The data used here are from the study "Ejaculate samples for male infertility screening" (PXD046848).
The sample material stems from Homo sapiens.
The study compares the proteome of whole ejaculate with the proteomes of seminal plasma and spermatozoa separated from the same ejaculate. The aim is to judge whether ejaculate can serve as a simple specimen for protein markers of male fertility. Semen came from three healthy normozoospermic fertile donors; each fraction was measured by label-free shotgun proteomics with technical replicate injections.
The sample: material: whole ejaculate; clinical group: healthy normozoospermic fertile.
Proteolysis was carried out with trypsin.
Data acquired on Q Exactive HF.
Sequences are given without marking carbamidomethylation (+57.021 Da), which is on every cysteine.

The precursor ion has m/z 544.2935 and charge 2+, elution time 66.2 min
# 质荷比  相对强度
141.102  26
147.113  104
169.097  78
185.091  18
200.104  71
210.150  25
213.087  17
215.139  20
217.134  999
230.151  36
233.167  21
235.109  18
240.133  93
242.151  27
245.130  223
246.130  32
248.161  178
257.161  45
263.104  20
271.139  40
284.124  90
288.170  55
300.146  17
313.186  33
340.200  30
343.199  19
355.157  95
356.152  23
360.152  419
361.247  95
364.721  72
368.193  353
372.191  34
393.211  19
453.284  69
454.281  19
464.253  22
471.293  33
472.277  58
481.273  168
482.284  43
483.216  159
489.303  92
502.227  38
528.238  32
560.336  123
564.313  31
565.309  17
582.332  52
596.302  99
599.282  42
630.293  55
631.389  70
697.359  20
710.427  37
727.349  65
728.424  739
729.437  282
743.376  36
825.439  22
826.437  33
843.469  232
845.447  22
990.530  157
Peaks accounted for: 147.113 [y1] | 248.161 [y2] | 361.247 [y3] | 489.303 [y4] | 560.336 [y5] | 631.389 [y6] | 728.424 [y7] | 364.721 [y7^2] | 843.469 [y8] | 990.530 [y9] | 245.130 [b2] | 360.152 [b3] | 528.238 [b5] | 599.282 [b6] | 727.349 [b7] | 230.151 [y2-18] | 471.293 [y4-18] | 472.277 [y4-17] | 710.427 [y7-18] | 825.439 [y8-18] | 826.437 [y8-17] | 217.134 [a2] | 141.102 [internal PA-28] | 169.097 [internal PA] | 185.091 [internal DP-28] | 200.104 [internal AQ] | 213.087 [internal DP] | 215.139 [internal IT] | 235.109 [internal FD-28] | 240.133 [internal PAA] | 242.151 [internal QI] | 263.104 [internal FD] | 271.139 [internal AAQ] | 284.124 [internal DPA] | 313.186 [internal AQI] | 343.199 [internal QIT] | 368.193 [internal PAAQ]
Leading candidate: PFDPAAQITK (secure, 99%)
Mods: none
Error: +1.4 ppm
Bonds covered: 9 of 9
Protein match: Zinc-alpha-2-glycoprotein (AZGP1, P25311)
Location: 156-165
Taxon: Homo sapiens
Termini: one end was not made by the enzyme
Residues the ladder does not order: none